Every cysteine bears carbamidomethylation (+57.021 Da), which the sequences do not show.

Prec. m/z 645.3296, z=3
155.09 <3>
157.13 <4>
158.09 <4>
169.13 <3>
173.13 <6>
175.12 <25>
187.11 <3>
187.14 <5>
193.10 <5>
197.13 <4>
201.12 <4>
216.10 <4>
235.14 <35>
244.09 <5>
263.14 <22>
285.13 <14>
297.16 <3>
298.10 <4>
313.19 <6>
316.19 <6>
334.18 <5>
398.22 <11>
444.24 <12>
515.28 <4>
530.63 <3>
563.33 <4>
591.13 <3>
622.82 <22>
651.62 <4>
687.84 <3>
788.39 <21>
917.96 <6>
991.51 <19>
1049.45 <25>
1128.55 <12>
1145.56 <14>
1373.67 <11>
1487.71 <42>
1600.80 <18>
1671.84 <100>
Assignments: {"158.09": "y1-NH3+", "175.12": "y1+", "216.10": "int SQ", "235.14": "a2+", "244.09": "int NE", "263.14": "b2+", "334.18": "b3+", "622.82": "y12++", "788.39": "y7+", "917.96": "y17++", "1128.55": "y11-NH3+", "1145.56": "y11+", "1373.67": "y13+", "1487.71": "y14+", "1600.80": "y15+", "1671.84": "y16+"}
Possible sequences:
* VYAINEVGSGRPSQATER (confident, 99%)
Modified residues: none
Molecular formula: C81H132N26O29
Mass error: +0.8 ppm
Share of listed intensity explained: 69%
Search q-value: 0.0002
Precursor neutral mass: 1932.967 Da

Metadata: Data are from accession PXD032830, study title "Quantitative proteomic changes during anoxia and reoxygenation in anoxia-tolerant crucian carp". Sample details: organism: Carassius carassius. The proteins underwent trypsin digestion. The peptides were measured on Q Exactive.